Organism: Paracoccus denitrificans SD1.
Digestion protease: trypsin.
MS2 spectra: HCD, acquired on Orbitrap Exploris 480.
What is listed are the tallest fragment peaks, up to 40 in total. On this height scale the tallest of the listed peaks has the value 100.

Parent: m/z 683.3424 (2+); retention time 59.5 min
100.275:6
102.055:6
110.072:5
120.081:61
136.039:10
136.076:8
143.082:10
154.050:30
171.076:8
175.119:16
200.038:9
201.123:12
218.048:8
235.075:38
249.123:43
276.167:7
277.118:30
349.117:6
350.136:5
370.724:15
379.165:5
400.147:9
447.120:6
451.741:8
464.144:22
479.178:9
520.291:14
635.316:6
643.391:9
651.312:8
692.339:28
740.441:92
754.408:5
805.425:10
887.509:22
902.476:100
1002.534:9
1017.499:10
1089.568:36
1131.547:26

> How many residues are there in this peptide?
Residues: 12.

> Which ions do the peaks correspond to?
175.119: y1 +R, 643.391: y6, 740.441: y7 +P, 370.724: y7++, 887.509: y8 +F, 1002.534: y9 +D, 1089.568: y10 +S, 277.118: b2 +FE, 479.178: b4 +SD, 249.123: a2, 350.136: internal SDF, 102.055: imm(E), 120.081: imm(F)

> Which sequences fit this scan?
FESDFPGAQVIR, 99%
Further peaks fit a co-eluting peptide: SM[Oxidation]NDPLGDMLTR, 2+, precursor 683.31. Ions: 235.075: b2, 276.167: y2, 349.117: b3, 464.144: b4, 520.291: y4, 635.316: y5, 692.339: y6, 805.425: y7, 902.476: y8, 1017.499: y9, 1131.547: y10